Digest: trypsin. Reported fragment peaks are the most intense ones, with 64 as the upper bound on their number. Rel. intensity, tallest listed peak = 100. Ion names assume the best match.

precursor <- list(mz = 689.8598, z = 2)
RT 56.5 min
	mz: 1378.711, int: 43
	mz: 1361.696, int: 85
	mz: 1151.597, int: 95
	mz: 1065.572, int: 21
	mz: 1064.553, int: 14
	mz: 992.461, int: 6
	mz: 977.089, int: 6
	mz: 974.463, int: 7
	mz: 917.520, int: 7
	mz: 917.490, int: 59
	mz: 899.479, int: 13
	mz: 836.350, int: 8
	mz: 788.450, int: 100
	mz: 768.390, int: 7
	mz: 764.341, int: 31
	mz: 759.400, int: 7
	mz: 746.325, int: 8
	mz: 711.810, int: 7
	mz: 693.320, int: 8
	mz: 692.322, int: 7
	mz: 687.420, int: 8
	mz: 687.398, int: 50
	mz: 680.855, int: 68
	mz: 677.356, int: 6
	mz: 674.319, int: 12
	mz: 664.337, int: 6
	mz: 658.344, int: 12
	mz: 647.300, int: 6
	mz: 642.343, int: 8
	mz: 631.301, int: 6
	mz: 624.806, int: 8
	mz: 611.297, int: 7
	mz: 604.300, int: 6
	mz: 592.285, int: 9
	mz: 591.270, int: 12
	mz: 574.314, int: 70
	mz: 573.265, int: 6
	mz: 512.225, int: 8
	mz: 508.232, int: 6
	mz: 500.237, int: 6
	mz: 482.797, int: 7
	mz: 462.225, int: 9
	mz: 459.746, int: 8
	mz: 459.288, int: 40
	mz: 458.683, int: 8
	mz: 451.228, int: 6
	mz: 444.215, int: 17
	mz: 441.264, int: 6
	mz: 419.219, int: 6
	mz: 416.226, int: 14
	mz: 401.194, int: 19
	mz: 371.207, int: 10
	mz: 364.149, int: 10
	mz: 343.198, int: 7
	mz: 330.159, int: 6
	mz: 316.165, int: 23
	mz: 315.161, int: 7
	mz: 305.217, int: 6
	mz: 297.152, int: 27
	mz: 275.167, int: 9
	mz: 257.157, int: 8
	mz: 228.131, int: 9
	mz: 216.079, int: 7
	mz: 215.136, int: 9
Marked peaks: y7+ (788.450), y10+ (1151.597), y5+ (574.314), parent-H2O++ (680.855), y8+ (917.490), y6+ (687.398), parent+ (1378.711), y4+ (459.288), b3-H2O+ (297.152), b4-H2O+ (444.215), y9+ (1064.553), y8-H2O+ (899.479), b6-H2O+ (674.319), b5+ (591.270), internal SFE (364.149), b2+ (228.131), internal TL (215.136), y2+ (275.167), b4+ (462.225), y2-H2O+ (257.157), b3+ (315.161), b6+ (692.322), b5-H2O+ (573.265)
Peptide: [Carbamidomethyl]-GLSFETLDAIQK (medium, 65%)
Measured neutral mass: 1377.705 Da